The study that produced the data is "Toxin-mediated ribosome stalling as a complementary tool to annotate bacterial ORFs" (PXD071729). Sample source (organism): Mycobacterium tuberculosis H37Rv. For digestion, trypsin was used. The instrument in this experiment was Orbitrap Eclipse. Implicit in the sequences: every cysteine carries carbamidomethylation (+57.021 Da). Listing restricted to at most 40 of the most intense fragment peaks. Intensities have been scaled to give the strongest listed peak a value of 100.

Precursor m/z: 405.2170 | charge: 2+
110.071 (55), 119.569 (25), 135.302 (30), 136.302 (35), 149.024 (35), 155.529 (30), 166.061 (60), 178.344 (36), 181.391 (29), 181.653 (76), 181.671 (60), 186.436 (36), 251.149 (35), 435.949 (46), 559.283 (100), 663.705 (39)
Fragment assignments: 559.283: y5 | 251.149: b2 | 110.071: imm. H
Top candidate: IHPAESR
How sure: 0.60
Measured neutral mass: 808.419 Da